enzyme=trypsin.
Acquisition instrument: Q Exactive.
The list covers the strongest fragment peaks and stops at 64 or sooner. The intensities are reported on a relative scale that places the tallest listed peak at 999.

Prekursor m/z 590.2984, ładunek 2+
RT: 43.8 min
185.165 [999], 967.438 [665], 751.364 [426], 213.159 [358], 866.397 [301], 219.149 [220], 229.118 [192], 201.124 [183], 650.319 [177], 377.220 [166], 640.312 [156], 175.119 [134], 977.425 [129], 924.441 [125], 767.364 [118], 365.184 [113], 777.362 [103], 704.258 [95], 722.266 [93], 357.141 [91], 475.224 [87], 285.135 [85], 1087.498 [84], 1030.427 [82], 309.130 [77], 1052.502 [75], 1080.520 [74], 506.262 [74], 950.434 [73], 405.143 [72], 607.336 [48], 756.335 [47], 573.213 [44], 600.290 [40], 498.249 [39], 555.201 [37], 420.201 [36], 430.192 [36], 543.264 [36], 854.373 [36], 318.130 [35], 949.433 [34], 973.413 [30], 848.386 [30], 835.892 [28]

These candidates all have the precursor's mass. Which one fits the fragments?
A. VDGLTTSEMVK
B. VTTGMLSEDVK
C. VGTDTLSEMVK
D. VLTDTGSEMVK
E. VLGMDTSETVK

(D)

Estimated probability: 0.99
Fragment assignments:
- a_2, 185.165
- y_9, 967.438
- y_7, 751.364
- b_2, 213.159
- y_8, 866.397
- y_6, 650.319
- y_3, 377.220
- y_9-H2O^2+, 475.224
- y_10, 1080.520
- y_4, 506.262
- int GSEM, 405.143
- int TDT, 318.130
- y_9-H2O, 949.433
- y_8-H2O, 848.386